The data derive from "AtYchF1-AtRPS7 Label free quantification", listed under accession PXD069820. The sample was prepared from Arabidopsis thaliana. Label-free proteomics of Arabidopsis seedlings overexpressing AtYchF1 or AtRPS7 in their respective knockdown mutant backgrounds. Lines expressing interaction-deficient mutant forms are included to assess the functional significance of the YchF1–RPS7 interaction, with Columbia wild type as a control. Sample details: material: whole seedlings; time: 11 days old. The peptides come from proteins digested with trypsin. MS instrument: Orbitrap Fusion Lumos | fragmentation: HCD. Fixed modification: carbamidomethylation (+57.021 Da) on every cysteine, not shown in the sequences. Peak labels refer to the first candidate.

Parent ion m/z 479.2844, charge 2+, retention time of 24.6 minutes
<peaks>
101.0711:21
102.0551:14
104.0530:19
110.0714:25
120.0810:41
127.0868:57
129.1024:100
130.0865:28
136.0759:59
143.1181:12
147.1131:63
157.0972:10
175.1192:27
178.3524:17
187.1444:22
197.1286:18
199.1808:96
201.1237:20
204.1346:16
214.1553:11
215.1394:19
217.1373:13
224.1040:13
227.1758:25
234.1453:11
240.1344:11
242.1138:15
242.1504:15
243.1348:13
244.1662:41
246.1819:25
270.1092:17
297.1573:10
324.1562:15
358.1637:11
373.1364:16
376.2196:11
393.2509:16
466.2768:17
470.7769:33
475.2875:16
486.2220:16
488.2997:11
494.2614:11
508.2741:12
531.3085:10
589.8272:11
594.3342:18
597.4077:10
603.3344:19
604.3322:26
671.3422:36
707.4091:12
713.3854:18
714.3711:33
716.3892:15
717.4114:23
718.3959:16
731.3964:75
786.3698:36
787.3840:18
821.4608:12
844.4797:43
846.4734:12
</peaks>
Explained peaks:
ion	m/z
immonium Q	101.07
immonium E	102.06
y1-H2O+	129.10
y1-NH3+	130.09
y1+	147.11
a2+	199.18
b2+	227.18
y2+	246.18
internal DEI	358.16
internal QDE	373.14
prec-NH3++	470.78
internal LQDE	486.22
y5+	603.33
y6-H2O+	713.39
y6-NH3+	714.37
y6+	731.40
y7+	844.48
Proposed peptide: ILQDEIVK
Match probability: 99%
Chemical formula: C43H76N10O14
Intensity explained: 41%
Bond coverage: 5 of 7
Precursor neutral mass: 956.554 Da
Order not fixed by the main ion series: D4-I6
Another precursor seems to contribute: QLLEVAASK (2+), giving y2+ 234.15, b2+ 242.15, y4+ 376.22, y5+ 475.29, y6+ 604.33, y7+ 717.41